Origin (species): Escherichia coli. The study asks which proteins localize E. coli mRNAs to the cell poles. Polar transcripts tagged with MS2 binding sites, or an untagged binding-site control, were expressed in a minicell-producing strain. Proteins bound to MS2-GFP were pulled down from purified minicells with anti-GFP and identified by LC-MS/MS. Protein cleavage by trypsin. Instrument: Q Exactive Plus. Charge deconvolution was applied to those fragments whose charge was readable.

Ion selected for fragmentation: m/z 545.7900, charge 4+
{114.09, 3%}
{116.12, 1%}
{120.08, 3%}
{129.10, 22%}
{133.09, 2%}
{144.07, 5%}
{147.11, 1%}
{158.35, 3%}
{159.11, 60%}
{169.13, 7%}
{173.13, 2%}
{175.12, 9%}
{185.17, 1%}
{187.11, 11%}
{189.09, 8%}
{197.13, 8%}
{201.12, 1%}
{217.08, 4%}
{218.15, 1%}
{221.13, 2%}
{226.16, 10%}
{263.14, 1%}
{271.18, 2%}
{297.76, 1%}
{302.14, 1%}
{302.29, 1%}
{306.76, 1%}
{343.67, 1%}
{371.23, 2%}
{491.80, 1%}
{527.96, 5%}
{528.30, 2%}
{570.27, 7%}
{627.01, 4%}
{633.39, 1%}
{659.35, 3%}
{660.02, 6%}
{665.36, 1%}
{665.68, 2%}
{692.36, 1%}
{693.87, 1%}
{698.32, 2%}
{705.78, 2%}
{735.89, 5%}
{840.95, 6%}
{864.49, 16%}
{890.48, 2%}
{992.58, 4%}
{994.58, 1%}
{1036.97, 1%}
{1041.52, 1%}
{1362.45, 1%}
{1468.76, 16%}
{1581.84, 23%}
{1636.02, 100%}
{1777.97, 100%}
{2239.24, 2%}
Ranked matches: {"SVDTPVIGLKELMVQHEER": 0.99}
Molecular formula: C94H158N26O31S
Calculated mass: 2179.1307 Da
Precursor error: +0.1 ppm
Bond coverage: 10 of 18
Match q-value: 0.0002
Precursor neutral mass: 2179.131 Da
Order not shown by the fragments: S1-V2, G8-E11, L12-V14, H16-E18
What each peak is:
m/z 1777.97: y15
m/z 159.11: a2
m/z 1581.84: y13
m/z 1468.76: y12
m/z 864.49: b9-18
m/z 187.11: b2
m/z 175.12: y1
m/z 189.09: internal DT-28
m/z 197.13: internal PV
m/z 169.13: internal PV-28
m/z 570.27: y4
m/z 840.95: y14^2
m/z 527.96: y13^3
m/z 992.58: b10-18
m/z 217.08: internal DT
m/z 627.01: y16^3
m/z 698.32: y5
m/z 371.23: internal LKE
m/z 1041.52: y8
m/z 302.14: b3